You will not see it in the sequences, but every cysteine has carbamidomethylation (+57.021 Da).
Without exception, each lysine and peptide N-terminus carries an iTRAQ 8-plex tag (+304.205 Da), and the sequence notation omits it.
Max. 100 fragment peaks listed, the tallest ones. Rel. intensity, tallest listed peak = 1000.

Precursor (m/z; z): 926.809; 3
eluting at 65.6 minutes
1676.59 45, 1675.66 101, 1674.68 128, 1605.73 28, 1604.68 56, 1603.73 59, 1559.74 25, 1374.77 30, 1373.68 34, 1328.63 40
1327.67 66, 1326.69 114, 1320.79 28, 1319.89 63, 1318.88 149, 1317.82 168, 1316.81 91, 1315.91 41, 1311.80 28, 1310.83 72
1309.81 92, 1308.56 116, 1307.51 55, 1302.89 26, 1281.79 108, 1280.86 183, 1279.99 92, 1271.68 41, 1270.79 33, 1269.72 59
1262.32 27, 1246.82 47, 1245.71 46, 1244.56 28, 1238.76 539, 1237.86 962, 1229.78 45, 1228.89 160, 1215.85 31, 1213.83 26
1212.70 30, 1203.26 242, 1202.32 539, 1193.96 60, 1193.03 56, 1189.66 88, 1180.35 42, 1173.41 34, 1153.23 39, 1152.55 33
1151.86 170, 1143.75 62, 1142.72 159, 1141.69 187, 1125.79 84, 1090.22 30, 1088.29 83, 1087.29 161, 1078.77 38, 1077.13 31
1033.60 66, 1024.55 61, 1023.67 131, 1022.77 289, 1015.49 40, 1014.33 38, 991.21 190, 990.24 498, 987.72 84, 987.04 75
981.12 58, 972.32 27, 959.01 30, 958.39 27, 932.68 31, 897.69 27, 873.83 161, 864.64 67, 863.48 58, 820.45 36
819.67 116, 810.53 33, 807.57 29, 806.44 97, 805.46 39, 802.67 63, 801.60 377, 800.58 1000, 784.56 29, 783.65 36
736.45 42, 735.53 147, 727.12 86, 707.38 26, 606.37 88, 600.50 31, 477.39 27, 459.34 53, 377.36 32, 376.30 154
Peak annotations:
376.30 → b1
377.36 → b1 isotope
459.34 → b2-H2O
477.39 → b2
600.50 → y5
606.37 → b3
727.12 → b12++
735.53 → b4
736.45 → b4 isotope
800.58 → y7
801.60 → y7 isotope
806.44 → b5
807.57 → b5 isotope
819.67 → b15++
863.48 → b6
864.64 → y17++
932.68 → b17++
987.04 → y20++
990.24 → b18++
1022.77 → y21++
1087.29 → y22++
1090.22 → b20++
1125.79 → b21++
1141.69 → y10
1142.72 → y10 isotope
1151.86 → y23++
1189.66 → b22++
1202.32 → y24++
1212.70 → y11
1213.83 → y11 isotope
1269.72 → y12
1270.79 → y12 isotope
1302.89 → b24++
1326.69 → y13
1327.67 → y13 isotope
Best match: ATEEAGTSSTGRGGAPEDSLAQLLR
Estimated probability: 99%
Molecular formula: C107[13C]7H192N35[15N]O44 | Calculated monoisotopic mass: 2777.4098 Da | Matched intensity: 47% | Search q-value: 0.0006 | Protein match: RAS p21 protein activator 4 (Rasa4, D3ZQH9) | Position in protein: 816-840 | Residues whose order the peaks leave open: T7-S8, S9-R12, P16-E17, S19-L20

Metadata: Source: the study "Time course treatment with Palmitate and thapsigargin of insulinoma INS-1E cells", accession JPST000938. The sample was obtained from Rattus rattus. Sample conditions: material: INS-1E insulinoma cells; strain: INS-1E. Digest: trypsin. Instrument used: LTQ Orbitrap Velos. Fragmentation used: CID. The fragment scans are low resolution (about ±0.5 m/z).